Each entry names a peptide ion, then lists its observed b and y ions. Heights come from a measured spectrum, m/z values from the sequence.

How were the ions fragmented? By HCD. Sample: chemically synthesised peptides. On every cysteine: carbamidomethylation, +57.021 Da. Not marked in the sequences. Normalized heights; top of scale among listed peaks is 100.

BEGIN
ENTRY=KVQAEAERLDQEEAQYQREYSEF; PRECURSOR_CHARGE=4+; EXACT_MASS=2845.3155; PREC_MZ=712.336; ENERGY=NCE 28
M/Z|INTENSITY|annotation
166.086|100|y1
228.171|6|b2
295.129|5|y2
356.229|4|b3
382.161|4|y3
427.266|1|b4
456.749|2|b8^2
509.586|1|b13^3
513.291|1|b9^2
533.265|2|b14^3
545.224|1|y4
556.309|2|b5
561.249|2|y8^2
570.804|15|b10^2
634.833|12|b11^2
699.355|30|b12^2
725.026|9|b18^3
763.876|36|b13^2
768.040|29|b19^3
799.394|24|b14^2
822.395|46|b20^3
830.368|6|y6
851.405|52|b21^3
863.424|25|b15^2
894.419|96|b22^3
944.955|4|b16^2
958.427|9|y7
1121.490|11|y8
1140.601|2|b10
1249.548|2|y9
END

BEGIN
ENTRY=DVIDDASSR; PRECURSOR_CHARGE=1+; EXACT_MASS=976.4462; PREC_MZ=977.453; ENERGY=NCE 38
M/Z|INTENSITY|annotation
175.119|29|y1
215.103|29|b2
262.151|8|y2
328.187|9|b3
349.183|8|y3
420.220|100|y4
443.214|5|b4
535.247|53|y5
558.241|5|b5
629.278|2|b6
650.274|5|y6
763.358|2|y7
862.427|19|y8
END

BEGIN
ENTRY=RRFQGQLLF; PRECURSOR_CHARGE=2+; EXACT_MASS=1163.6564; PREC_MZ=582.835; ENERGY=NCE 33
M/Z|INTENSITY|annotation
166.086|58|y1
279.170|29|y2
294.672|6|b4^2
313.210|8|b2
323.183|20|b5^2
387.212|51|b6^2
443.754|91|b7^2
500.296|100|b8^2
645.358|8|b5
773.417|12|b6
852.461|8|y7
886.501|11|b7
1008.562|4|y8
END

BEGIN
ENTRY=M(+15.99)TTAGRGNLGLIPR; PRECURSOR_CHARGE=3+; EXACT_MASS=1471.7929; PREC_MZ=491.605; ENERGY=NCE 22
M/Z|INTENSITY|annotation
175.119|2|y1
249.090|22|b2
249.674|1|y4^2
272.172|6|y2
334.726|1|y6^2
350.138|2|b3
385.256|8|y3
403.185|3|b8^2
459.727|6|b9^2
488.237|3|b10^2
498.340|7|y4
526.820|19|y10^2
544.779|1|b11^2
555.361|19|y5
562.338|39|y11^2
612.862|100|y12^2
663.386|22|y13^2
805.362|2|b8
END

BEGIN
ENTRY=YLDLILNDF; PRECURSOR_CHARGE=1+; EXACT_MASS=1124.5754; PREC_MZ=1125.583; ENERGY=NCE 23
M/Z|INTENSITY|annotation
277.155|6|b2
281.113|2|y2
392.182|30|b3
395.156|5|y3
505.266|90|b4
508.240|16|y4
618.350|100|b5
621.324|15|y5
731.434|39|b6
734.408|6|y6
845.477|13|b7
849.435|2|y7
960.504|32|b8
END

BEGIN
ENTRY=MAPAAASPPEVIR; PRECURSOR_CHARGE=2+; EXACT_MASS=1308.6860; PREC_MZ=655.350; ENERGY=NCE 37
M/Z|INTENSITY|annotation
175.119|13|y1
203.085|8|b2
288.203|3|y2
300.138|9|b3
355.713|11|y6^2
371.175|6|b4
387.271|7|y3
442.212|5|b5
513.249|1|b6
516.314|2|y4
554.311|5|y11^2
613.367|12|y5
710.420|100|y6
797.452|67|y7
868.489|58|y8
939.526|65|y9
1010.563|35|y10
1107.616|14|y11
END

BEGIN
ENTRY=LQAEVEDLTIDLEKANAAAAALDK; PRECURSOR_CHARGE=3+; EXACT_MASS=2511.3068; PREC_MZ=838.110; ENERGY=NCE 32
M/Z|INTENSITY|annotation
147.113|11|y1
242.150|100|b2
262.140|24|y2
313.187|28|b3
375.224|19|y3
442.230|11|b4
446.261|23|y4
517.298|17|y5
522.296|4|y11^2
541.298|3|b5
586.817|2|y12^2
588.335|15|y6
643.359|3|y13^2
659.372|12|y7
670.341|2|b6
700.873|8|y14^2
730.409|9|y8
757.415|9|y15^2
785.368|2|b7
799.420|2|b14^2
807.938|14|y16^2
844.452|16|y9
864.481|12|y17^2
915.489|25|y10
921.994|13|y18^2
986.515|25|y19^2
998.515|1|b19^2
1036.050|16|y20^2
1043.584|18|y11
1100.571|11|y21^2
1136.089|31|y22^2
1172.627|14|y12
1227.610|1|b11
1285.711|12|y13
1400.738|24|y14
1513.822|9|y15
1597.832|1|b14
1614.870|8|y16
1727.954|1|y17
1842.981|1|y18
END

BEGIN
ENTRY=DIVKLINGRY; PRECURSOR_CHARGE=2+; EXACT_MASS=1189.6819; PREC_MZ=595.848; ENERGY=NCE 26
M/Z|INTENSITY|annotation
182.081|15|y1
229.118|100|b2
328.187|51|b3
338.182|2|y2
395.204|79|y3
432.259|19|y7^2
456.282|25|b4
481.793|25|y8^2
505.311|6|b9^2
509.247|11|y4
538.335|6|y9^2
569.366|98|b5
622.331|21|y5
682.450|45|b6
735.415|36|y6
863.510|19|y7
962.578|6|y8
END

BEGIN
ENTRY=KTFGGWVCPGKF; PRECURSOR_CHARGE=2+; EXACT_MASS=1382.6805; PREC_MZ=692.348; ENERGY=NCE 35
M/Z|INTENSITY|annotation
166.086|18|y1
230.150|15|b2
294.181|38|y2
351.203|24|y3
377.218|6|b3
448.255|100|y4
491.261|3|b5
608.286|47|y5
677.341|24|b6
776.409|29|b7
893.434|6|y7
936.440|26|b8
950.455|6|y8
1007.477|18|y9
1090.514|9|b10
1154.545|21|y10
1255.593|9|y11
END

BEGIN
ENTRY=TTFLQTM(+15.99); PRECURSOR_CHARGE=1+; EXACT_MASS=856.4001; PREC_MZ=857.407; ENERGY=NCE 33
M/Z|INTENSITY|annotation
166.053|53|y1
203.103|33|b2
267.101|100|y2
350.171|80|b3
395.159|27|y3
463.255|31|b4
508.244|13|y4
591.314|9|b5
END

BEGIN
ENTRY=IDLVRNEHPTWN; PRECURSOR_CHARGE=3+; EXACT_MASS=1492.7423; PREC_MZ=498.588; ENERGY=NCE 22
M/Z|INTENSITY|annotation
133.061|46|y1
229.118|21|b2
319.140|4|y2
342.202|2|b3
489.262|14|b8^2
517.241|7|y4
527.247|4|y8^2
576.781|9|y9^2
588.312|33|b10^2
633.323|63|y10^2
681.352|52|b11^2
690.836|100|y11^2
840.457|1|b7
977.516|6|b8
END

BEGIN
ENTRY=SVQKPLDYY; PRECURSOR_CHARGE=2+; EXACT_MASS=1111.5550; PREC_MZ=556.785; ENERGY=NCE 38
M/Z|INTENSITY|annotation
182.081|100|y1
187.108|51|b2
315.166|26|b3
345.145|25|y2
443.261|2|b4
460.171|2|y3
540.314|4|b5
653.398|2|b6
670.308|27|y5
768.425|15|b7
798.403|9|y6
END